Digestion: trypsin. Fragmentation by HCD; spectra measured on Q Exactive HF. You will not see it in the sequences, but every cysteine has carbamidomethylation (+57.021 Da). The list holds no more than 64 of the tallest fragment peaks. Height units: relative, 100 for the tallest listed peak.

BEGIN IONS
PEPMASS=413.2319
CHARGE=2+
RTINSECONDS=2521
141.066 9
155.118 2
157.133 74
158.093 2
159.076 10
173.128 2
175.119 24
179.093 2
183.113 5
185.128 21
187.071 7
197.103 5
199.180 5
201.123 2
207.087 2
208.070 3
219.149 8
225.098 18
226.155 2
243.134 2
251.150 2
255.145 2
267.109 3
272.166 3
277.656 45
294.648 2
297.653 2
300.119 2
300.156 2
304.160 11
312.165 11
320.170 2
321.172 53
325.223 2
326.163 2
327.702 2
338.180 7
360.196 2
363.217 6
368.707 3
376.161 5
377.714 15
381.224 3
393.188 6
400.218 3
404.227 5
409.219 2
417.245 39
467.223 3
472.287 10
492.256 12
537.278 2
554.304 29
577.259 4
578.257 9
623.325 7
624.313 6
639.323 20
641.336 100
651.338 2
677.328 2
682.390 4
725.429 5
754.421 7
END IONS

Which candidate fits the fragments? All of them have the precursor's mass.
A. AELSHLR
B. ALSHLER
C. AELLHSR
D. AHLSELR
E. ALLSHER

Pick B, ALSHLER.

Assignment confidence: very high
Fragment assignments: a2 at 157.133; y1-NH3 at 158.093; int(LS-CO) at 173.128; y1 at 175.119; int(LS-H2O) at 183.113; b2 at 185.128; int(SH-CO) at 197.103; int(LS) at 201.123; int(SH-H2O) at 207.087; int(SH) at 225.098; int(LE) at 243.134; int(HL) at 251.150; y4²⁺ at 277.656; y2 at 304.160; y5-H2O²⁺ at 312.165; int(LSH-H2O) at 320.170; y5²⁺ at 321.172; int(LSH) at 338.180; y6-H2O²⁺ at 368.707; y6²⁺ at 377.714; a4 at 381.224; y3-NH3 at 400.218; parent-H2O²⁺ at 404.227; b4 at 409.219; y3 at 417.245; int(SHLE) at 467.223; y4-NH3 at 537.278; y4 at 554.304; y5-H2O at 623.325; y5-NH3 at 624.313; y5 at 641.336; y6 at 754.421